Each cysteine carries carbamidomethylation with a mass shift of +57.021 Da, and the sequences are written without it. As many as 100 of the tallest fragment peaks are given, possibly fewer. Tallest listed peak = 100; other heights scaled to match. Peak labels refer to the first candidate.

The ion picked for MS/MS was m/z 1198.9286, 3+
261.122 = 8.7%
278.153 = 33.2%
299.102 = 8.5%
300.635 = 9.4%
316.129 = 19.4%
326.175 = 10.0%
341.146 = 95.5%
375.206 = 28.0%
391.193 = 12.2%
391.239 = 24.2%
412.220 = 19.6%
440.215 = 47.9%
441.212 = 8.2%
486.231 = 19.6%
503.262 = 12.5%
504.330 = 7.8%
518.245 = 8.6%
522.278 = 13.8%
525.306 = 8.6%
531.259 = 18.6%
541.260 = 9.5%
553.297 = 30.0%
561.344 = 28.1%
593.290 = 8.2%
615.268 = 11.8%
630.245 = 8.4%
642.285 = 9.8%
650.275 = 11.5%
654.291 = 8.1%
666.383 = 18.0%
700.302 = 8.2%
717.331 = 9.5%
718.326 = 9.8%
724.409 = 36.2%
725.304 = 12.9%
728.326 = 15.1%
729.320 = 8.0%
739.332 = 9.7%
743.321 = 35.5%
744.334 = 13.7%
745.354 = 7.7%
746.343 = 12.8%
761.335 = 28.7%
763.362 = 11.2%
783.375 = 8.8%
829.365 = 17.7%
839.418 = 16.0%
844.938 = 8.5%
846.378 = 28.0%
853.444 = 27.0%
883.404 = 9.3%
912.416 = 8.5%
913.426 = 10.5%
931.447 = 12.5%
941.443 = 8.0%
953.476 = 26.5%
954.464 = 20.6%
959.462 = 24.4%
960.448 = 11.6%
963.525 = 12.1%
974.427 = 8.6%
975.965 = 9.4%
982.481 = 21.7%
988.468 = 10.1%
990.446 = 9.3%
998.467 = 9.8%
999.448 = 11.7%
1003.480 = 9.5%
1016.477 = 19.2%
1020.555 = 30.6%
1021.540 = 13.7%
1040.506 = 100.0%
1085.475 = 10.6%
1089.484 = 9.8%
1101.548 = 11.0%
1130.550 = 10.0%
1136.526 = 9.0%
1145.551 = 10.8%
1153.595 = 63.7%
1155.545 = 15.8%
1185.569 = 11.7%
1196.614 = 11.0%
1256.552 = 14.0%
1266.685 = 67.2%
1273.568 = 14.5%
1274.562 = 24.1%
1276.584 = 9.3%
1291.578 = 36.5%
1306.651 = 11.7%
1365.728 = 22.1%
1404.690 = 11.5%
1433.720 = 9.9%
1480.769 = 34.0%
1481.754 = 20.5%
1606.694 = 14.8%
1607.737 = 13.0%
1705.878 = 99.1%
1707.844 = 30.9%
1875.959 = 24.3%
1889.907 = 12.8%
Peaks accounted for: 261.122: y2-NH3+; 278.153: y2+; 316.129: internal-WE; 341.146: internal-PQD; 391.239: y3+; 440.215: internal-PQDV; 486.231: internal-WEIG; 504.330: y4+; 531.259: internal-PYNGV; 553.297: internal-PQDVL; 561.344: y5+; 642.285: b7-H2O+; 666.383: internal-PQDVLL; 717.331: internal-PYNGVW; 724.409: y6+; 743.321: b8-H2O+; 761.335: b8+; 839.418: y7+; 844.938: y15-NH3++; 853.444: y15++; 953.476: y8+; 1040.506: y9+; 1153.595: y10+; 1266.685: y11+; 1273.568: b13-H2O+; 1274.562: b13-NH3+; 1291.578: b13+; 1365.728: y12+; 1480.769: y13+; 1606.694: b15+; 1705.878: y15+; 1875.959: y17+; 1889.907: b18+
Best match: LGESSDATPYNGVWEIGLPQDVLLSNDYGLIMK 99%
Mass error: +1.1 ppm | Matched intensity: 55% | Backbone bonds with an ion: 17 of 32 | Measured neutral mass: 3593.764 Da

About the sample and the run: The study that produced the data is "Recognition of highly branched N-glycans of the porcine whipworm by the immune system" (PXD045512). Taxonomy: Trichuris suis. The study characterises N-glycans of the porcine whipworm Trichuris suis and tests their recognition by lectins, C-reactive protein and infected pig sera using a natural glycan microarray. The deposited LC-MS/MS run is a proteomic identification of a selected SDS-PAGE gel band from worm material. Digestion: trypsin. MS used: Q Exactive.